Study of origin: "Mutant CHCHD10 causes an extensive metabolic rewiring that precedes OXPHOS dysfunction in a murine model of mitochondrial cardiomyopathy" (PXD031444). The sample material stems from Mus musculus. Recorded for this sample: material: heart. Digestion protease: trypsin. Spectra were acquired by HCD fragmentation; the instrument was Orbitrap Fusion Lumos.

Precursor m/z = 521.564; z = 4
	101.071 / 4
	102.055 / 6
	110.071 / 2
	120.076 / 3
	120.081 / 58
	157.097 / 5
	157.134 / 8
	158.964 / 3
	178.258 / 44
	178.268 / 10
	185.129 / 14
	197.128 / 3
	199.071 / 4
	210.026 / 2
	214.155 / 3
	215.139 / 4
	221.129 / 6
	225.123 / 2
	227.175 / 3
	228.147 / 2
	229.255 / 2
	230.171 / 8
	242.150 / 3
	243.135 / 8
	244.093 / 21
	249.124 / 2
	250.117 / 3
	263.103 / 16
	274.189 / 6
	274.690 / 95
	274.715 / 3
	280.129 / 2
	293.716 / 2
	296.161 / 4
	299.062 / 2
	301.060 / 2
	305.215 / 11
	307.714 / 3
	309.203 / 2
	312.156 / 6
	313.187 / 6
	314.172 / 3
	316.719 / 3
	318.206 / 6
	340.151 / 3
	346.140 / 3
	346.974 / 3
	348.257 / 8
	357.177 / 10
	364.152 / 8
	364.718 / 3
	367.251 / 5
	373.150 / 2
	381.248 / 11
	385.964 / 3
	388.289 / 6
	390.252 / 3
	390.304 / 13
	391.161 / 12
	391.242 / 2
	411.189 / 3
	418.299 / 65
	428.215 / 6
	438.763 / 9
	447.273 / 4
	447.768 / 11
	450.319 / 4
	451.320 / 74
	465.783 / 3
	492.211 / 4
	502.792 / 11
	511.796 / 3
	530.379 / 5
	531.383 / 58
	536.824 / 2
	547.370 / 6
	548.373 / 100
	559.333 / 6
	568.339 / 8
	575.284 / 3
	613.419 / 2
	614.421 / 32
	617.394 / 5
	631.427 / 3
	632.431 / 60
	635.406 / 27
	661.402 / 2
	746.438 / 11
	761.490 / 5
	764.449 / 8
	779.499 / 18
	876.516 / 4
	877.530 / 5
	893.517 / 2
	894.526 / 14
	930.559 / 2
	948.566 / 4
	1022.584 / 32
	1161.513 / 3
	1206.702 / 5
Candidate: (tmtpro)-ILTFDQLALESPK(tmtpro) [99%]
Formula: C84[13C]14H161N17[15N]4O27
Monoisotopic mass: 2082.2222 Da
Intensity explained: 77%
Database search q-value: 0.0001
Protein: Large ribosomal subunit protein eL18 (Rpl18, P35980)
Protein positions: 120-132
Precursor neutral mass: 2082.227 Da
Ion assignments: y1 451.320, y2 548.373, y2^2+ 274.690, y3 635.406, y3^2+ 318.206, y4 764.449, y5 877.530, y6 948.566, b1 418.299, b2 531.383, b3 632.431, b4 779.499, b5 894.526, b6 1022.584, b8 1206.702, y3-H2O 617.394, y3-H2O^2+ 309.203, y4-H2O 746.438, y6-H2O 930.559, y6-H2O^2+ 465.783, b3-H2O 614.421, b4-H2O 761.490, b5-H2O 876.516, a1 390.304, internal LA-CO 157.134, internal LA 185.129, internal LT-H2O 197.128, internal QL-CO 214.155, internal LT 215.139, internal TF-CO 221.129, internal LE-H2O 225.123, internal QL 242.150, internal LE 243.135, internal DQ 244.093, internal TF 249.124, internal FD 263.103, internal ALE-H2O 296.161, internal QLA 313.187, internal ALE 314.172, internal TFD-H2O 346.140, internal DQL 357.177, internal TFD 364.152, internal FDQ 391.161, internal DQLA 428.215, internal TFDQ 492.211, Q immonium 101.071, E immonium 102.055, F immonium 120.081, intact tag 305.215